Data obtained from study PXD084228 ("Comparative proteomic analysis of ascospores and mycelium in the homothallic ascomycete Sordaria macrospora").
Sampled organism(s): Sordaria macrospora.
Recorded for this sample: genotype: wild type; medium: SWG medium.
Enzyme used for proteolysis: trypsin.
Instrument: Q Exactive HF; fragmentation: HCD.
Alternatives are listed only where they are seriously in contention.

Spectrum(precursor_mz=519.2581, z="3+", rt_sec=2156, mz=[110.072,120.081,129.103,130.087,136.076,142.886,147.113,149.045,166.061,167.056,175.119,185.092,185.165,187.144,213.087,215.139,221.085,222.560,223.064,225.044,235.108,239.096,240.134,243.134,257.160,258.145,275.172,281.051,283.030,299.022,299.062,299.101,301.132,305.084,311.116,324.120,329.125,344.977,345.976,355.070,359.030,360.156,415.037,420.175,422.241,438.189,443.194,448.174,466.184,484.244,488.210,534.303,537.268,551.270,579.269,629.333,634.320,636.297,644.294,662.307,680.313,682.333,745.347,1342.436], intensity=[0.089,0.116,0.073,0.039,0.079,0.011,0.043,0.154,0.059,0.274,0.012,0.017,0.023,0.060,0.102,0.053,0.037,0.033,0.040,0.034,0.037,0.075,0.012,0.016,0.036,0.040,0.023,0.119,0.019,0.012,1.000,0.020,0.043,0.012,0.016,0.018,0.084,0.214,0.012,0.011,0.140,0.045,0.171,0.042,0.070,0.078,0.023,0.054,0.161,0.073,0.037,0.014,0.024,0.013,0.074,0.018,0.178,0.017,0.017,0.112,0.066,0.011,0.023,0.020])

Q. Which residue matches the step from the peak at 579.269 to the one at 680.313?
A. The distance between the peaks is 101.044, which fits the residue mass of threonine (T), 101.048.

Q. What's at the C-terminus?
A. Lysine [K].

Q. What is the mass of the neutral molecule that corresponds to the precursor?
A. Computed: 1554.752 Da. Method: (m/z − 1.00728) × 3.

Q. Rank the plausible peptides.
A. (+27.99)-HYHITLEPDFQK [90%]

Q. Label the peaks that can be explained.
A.
ion	m/z
y5	634.320
b3	466.184
imm. F	120.081
b5-H2O	662.307
imm. H	110.072
b2	329.125
imm. Y	136.076
a3	438.189
b4	579.269
y1-H2O	129.103
y3	422.241
b5	680.313
b1	166.061
b3-H2O	448.174
int(PDF)	360.156
y1	147.113
a2	301.132
y2-NH3	258.145
y1-NH3	130.087
y2-H2O	257.160
y4	537.268
y6-H2O	745.347
y2	275.172
b2-H2O	311.116
a4	551.270

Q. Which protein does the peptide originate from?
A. Aminopeptidase (SMACR_00380, A0A8S8ZP02), residues 124 to 135.

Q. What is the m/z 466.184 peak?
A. The signal at m/z 466.184 corresponds to b3, namely the first 3 residues (HYH), charge 1+.

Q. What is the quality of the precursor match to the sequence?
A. The error is +3.7 ppm relative to the theoretical m/z of 519.2562.